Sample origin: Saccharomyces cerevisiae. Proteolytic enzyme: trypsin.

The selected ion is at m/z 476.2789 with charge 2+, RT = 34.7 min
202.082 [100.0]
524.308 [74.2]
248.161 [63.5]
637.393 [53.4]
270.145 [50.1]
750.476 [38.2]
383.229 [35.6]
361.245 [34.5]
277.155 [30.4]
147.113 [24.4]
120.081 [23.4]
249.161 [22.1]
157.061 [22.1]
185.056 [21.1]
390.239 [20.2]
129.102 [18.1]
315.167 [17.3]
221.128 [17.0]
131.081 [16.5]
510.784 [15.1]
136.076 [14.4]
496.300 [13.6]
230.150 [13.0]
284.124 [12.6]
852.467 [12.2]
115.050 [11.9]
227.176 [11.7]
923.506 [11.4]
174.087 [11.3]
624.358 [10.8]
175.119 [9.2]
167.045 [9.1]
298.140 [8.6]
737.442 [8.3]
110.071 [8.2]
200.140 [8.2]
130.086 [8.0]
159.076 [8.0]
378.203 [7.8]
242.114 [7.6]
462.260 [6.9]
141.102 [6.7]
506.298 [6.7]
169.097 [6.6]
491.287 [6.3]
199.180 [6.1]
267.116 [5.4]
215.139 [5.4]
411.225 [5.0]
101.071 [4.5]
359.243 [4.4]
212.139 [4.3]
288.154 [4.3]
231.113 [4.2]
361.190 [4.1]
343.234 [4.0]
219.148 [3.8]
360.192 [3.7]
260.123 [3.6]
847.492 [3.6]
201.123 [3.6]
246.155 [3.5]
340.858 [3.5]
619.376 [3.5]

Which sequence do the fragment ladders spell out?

With m/z 476.2789 and charge 2+, the precursor has a neutral mass of 950.543 Da.

y ions read from the C-terminal end; the starting point is water plus a proton (19.018):
y1 147.113: +128.095 = K
y2 248.161: +101.048 = T
y3 361.245: +113.084 = L/I
y4 524.308: +163.063 = Y
y5 637.393: +113.085 = L/I
y6 750.476: +113.083 = L/I
Delta (MH+ - last y): 201.07 = a gap that may be N + S (this step gives no order)

b series | from N-terminus | start H+ (1.007):
b2 202.082: +201.075 = a gap that may be N + S (this step gives no order)
b3 315.167: +113.085 = L/I

Result: (201.075 Da)LLYLTK, incomplete where a mass is shown. I and L are not distinguished.

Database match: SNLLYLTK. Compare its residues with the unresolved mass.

Gap 201.075 -> SN (201.075)
The whole peptide comes to 950.544 Da, against 950.543 measured.

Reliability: 99%
Interpreted peaks:
| m/z | ion |
|---|---|
| 147.113 | y1 |
| 248.161 | y2 |
| 361.245 | y3 |
| 524.308 | y4 |
| 637.393 | y5 |
| 750.476 | y6 |
| 202.082 | b2 |
| 315.167 | b3 |
| 129.102 | y1-H2O |
| 130.086 | y1-NH3 |
| 230.150 | y2-H2O |
| 343.234 | y3-H2O |
| 506.298 | y4-H2O |
| 619.376 | y5-H2O |
| 847.492 | y7-NH3 |
| 185.056 | b2-NH3 |
| 298.140 | b3-NH3 |
| 411.225 | b4-NH3 |
| 174.087 | a2 |
| 199.180 | LL-CO internal |
| 215.139 | LT internal |
| 227.176 | LL internal |
| 249.161 | LY-CO internal |
| 277.155 | LY internal |
| 360.192 | YLT-H2O internal |
| 378.203 | YLT internal |
| 390.239 | LLY internal |
| 491.287 | LYLT internal |
| 136.076 | imm(Y) |